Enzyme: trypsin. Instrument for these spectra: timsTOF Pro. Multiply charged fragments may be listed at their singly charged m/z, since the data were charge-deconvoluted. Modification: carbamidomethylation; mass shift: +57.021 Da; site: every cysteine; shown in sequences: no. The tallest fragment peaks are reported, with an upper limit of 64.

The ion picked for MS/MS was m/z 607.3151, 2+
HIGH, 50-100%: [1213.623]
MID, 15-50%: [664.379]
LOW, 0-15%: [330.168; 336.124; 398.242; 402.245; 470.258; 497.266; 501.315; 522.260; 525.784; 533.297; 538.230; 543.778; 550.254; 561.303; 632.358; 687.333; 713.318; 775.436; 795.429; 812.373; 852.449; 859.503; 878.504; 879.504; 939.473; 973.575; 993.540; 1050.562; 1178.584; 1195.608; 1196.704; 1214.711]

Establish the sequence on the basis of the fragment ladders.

Precursor: m/z 607.3151; charge: 2+; neutral mass: 1212.616 Da.

y ladder, read from the C-terminal end, beginning with water plus a proton (19.018):
y(n) 402.245: +383.227 = a gap that this step does not resolve
y(n) 501.315: +99.070 = V
y(n) 664.379: +163.064 = Y
y(n) 878.504: +214.125 = a gap, perhaps L/I + T
y(n) 993.540: +115.036 = D
y(n) 1050.562: +57.022 = G
From: last y ion; to: whole peptide (MH+); difference: 163.06 = Y

Reading the b ions from the N-terminus, with a proton (1.007) as the start:
b(n) 336.124: +335.117 = a gap that this step does not resolve
b(n) 550.254: +214.130 = a gap, perhaps L/I + T
b(n) 713.318: +163.064 = Y
b(n) 812.373: +99.055 = V
Final b -> MH+ less water: 383.24 = a gap that this step does not resolve

Reading, N- to C-terminus: YGD[gap 214.130]YV[gap 383.227] (unresolved stretches are given as masses).

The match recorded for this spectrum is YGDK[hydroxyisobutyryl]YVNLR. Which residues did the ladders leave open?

K[hydroxyisobutyryl] weighs 214.132, for the gap of 214.130.
NLR weighs 383.228, for the gap of 383.227.
The whole peptide comes to 1212.614 Da, against 1212.616 measured.

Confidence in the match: 90%
Ion assignments: 336.12 is b3, 402.25 is y3, 497.27 is y7^2, 501.32 is y4, 522.26 is a4, 525.78 is y8^2, 550.25 is b4, 664.38 is y5, 713.32 is b5, 812.37 is b6, 878.50 is y6, 993.54 is y7, 1050.56 is y8, 1213.62 is precursor